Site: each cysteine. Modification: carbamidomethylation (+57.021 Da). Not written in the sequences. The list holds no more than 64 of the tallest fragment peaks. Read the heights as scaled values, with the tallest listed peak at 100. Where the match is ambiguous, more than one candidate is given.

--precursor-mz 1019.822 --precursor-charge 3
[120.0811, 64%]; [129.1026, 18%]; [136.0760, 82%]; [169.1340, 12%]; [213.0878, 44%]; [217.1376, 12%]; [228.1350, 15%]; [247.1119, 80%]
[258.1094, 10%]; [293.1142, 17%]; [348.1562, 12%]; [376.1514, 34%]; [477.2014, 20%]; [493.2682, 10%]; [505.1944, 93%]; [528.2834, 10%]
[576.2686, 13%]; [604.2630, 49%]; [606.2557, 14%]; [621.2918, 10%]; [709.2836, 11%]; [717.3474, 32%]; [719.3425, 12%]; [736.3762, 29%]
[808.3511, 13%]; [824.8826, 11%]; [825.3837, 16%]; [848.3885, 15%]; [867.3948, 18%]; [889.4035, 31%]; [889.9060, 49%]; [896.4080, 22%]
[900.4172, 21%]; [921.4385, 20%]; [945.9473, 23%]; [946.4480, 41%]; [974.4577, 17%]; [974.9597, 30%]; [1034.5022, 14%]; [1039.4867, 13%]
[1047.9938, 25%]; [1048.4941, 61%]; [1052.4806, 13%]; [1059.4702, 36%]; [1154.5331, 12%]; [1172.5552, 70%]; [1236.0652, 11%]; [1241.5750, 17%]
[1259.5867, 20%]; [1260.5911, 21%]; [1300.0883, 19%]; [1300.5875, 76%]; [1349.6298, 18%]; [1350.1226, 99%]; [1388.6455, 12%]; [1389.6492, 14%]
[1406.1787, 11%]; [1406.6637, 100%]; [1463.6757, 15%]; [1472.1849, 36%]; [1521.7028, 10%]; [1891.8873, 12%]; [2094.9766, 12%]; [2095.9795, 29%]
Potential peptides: {"VQQSHGVCYISFGGQELGFPDYEVLMP": "near certain"}
Formula: C138H201N33O42S2; Monoisotopic mass: 3056.4048 Da; Backbone bonds with an ion: 16 of 26; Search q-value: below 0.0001; Residues the ladder does not order: V1-Q2, Q3-V7, G14-Q15, P20-E23, M26-P27
Ions assigned: 120.0811 = Imm-F, 136.0760 = Imm-Y, 213.0878 = internal PD, 228.1350 = b2, 247.1119 = y2, 258.1094 = internal QE, 293.1142 = internal YE, 376.1514 = internal PDY, 505.1944 = internal PDYE, 604.2630 = internal PDYEV, 621.2918 = b11-H2O++, 717.3474 = internal PDYEVL, 719.3425 = b7-NH3, 736.3762 = b7, 824.8826 = b15++, 825.3837 = b15++ isotope, 848.3885 = y7-H2O, 889.4035 = b16++, 889.9060 = b16++ isotope, 896.4080 = b8, 945.9473 = b17++, 946.4480 = b17++ isotope, 974.4577 = b18++, 974.9597 = b18++ isotope, 1039.4867 = b19-NH3++, 1047.9938 = b19++, 1048.4941 = b19++ isotope, 1059.4702 = b9, 1172.5552 = b10, 1241.5750 = b11-H2O, 1259.5867 = b11, 1260.5911 = b11 isotope, 1300.0883 = b23++, 1349.6298 = b24++, 1388.6455 = b12-H2O, 1389.6492 = b12-H2O isotope, 1406.6637 = b12, 1463.6757 = b13, 2094.9766 = b19, 2095.9795 = b19 isotope

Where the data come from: This sample is of Bombyx mori origin. Conditions of this sample: extract: HILIC glycopeptide enrichment, trypsin in-solution digest. The digest was prepared with trypsin. Data were collected with HCD fragmentation on Q Exactive HF.